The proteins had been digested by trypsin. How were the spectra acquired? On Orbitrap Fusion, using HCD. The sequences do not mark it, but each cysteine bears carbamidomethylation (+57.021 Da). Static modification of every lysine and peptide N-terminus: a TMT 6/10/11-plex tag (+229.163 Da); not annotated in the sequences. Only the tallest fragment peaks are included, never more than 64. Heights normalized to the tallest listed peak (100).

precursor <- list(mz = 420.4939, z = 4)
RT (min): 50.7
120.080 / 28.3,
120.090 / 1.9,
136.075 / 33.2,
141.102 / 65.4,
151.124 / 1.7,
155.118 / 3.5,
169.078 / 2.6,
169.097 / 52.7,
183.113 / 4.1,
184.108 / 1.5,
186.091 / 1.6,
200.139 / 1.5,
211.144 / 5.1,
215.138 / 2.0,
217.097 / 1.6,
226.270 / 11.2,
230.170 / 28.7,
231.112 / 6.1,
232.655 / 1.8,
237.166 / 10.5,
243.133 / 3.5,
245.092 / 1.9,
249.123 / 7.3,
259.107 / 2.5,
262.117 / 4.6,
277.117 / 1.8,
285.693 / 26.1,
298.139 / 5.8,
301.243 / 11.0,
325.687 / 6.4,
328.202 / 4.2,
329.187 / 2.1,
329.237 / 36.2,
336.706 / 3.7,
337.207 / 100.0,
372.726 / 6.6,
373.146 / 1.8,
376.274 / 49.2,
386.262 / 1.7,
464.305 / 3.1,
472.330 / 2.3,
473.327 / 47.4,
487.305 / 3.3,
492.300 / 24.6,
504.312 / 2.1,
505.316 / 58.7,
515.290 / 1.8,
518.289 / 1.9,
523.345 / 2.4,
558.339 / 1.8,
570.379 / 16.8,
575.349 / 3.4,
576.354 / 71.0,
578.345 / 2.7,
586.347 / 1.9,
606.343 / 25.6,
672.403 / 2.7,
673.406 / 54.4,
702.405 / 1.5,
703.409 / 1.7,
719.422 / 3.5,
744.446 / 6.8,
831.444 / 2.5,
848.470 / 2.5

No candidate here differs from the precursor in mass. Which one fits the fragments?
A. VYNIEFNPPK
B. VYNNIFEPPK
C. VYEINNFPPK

Candidate A.

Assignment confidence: firm, 99%
Fragment annotation:
376.27	y1 +K
473.33	y2 +P
237.17	y2++
570.38	y3 +P
285.69	y3++
329.24	b1 +V
492.30	b2 +Y
606.34	b3 +N
719.42	b4 +I
848.47	b5 +E
702.41	b4-NH3
831.44	b5-NH3
301.24	a1
464.31	a2
578.35	a3
120.08	F immonium
136.08	Y immonium
230.17	whole tag